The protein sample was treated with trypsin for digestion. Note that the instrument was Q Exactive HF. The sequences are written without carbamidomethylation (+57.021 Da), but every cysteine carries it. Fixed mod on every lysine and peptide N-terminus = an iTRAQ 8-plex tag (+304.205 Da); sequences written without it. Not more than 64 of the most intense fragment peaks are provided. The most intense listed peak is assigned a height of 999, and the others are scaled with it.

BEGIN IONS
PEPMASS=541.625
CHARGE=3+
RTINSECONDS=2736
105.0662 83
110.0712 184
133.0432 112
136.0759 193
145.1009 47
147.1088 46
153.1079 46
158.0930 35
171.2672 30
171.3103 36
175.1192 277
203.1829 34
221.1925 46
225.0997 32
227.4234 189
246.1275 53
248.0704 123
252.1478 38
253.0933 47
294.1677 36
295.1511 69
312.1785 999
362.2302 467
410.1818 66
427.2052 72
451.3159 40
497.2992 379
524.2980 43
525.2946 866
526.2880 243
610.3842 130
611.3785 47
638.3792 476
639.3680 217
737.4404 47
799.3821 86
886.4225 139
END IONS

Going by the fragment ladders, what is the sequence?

The precursor sits at m/z 541.625 with charge 3+, so the neutral mass is 1621.853 Da.

Series: y; read from: C-terminus; start: water plus a proton (19.018):
y1 175.1192: +156.1014 = R
y2 312.1785: +137.0593 = H
y3 427.2052: +115.0267 = D
y5 639.3680: +212.1628 = a gap that fits L/I + V (order open)
y6 799.3821: +160.0141 = C(+57.02)
y7 886.4225: +87.0404 = S
What remains between the final y ion and the whole peptide (MH+)? 736.44 = a stretch of undetermined residues

b ions in order from the N-terminus, measured from a proton (1.007):
b1 362.2302: +361.2229 = G with the terminal +304.21
b2 525.2946: +163.0644 = Y
b3 638.3792: +113.0846 = L/I
b4 737.4404: +99.0612 = V

From these steps alone: GYLVSC{212.1628}DHR. I and L are not distinguished.

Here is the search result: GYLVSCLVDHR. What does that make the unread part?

212.1628 Da is LV, whose residues add up to 212.152.
Its calculated mass is 1621.855 Da, and the precursor gives 1621.853.

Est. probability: 99%
Assignments:
  312.1785 y2
  525.2946 b2
  638.3792 b3
  362.2302 b1
  497.2992 a2
  175.1192 y1
  639.3680 y5
  136.0759 Y immonium
  110.0712 H immonium
  886.4225 y7
  610.3842 a3
  248.0704 internal-SC
  133.0432 C(cam) immonium
  799.3821 y6
  427.2052 y3
  295.1511 y2-NH3
  410.1818 y3-NH3
  253.0933 internal-DH
  737.4404 b4
  294.1677 y2-H2O
  158.0930 y1-NH3
  225.0997 internal-DH-CO